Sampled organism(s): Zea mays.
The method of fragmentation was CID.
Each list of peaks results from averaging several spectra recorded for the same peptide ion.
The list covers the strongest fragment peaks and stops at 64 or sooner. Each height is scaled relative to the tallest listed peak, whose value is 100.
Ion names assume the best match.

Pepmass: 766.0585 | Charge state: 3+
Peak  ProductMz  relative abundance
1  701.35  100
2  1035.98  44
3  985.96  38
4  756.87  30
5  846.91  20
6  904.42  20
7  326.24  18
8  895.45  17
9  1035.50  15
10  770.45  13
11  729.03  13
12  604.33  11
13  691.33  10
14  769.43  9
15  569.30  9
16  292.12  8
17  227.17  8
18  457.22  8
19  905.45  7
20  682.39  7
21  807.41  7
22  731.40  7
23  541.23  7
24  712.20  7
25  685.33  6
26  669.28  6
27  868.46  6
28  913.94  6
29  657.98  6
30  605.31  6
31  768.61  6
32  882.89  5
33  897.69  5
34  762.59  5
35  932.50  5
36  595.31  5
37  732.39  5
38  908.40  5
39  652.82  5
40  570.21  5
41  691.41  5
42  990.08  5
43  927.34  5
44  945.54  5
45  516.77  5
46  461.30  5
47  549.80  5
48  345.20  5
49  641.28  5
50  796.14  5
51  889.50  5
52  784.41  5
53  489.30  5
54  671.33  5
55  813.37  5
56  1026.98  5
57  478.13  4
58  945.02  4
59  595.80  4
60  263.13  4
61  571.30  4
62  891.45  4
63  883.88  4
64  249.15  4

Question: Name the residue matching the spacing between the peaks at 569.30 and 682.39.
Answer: The difference is 113.09, which corresponds to leucine or isoleucine (L/I), residue mass 113.08.

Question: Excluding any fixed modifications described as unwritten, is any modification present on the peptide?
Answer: Yes, it carries deamidation on N9.

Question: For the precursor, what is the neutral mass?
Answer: A neutral mass of 2295.154 Da follows from (m/z − 1.00728) × 3.

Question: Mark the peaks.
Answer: {"y5": 569.30, "y6 +L": 682.39, "y7 +S": 769.43, "y8 +Y": 932.50, "y11(2+) +GSL": 595.31, "y12(2+) +N(+0.98)": 652.82, "y13(2+) +P": 701.35, "y15(2+) +YQ": 846.91, "y16(2+) +D": 904.42, "y17(2+) +Y": 985.96, "y18(2+) +V": 1035.50, "b2 +LL": 227.17, "b3 +V": 326.24, "b4 +Y": 489.30, "b5 +D": 604.33, "b7 +YQ": 895.45, "y14-NH3(2+)": 756.87, "y18-NH3(2+)": 1026.98, "a4": 461.30, "internal-VY": 263.13, "internal-YQ": 292.12, "internal-VYDY": 541.23, "internal-YDYQ": 570.21, "y11(2+) isotope": 595.80}

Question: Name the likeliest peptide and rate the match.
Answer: LLVYDYQPN(+0.98)GSLYSLIHGSR
Posterior probability: 99%
Other possibilities: none found

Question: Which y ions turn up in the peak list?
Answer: y5, y6, y7, y8, y11, y12, y13, y15, y16, y17 and y18.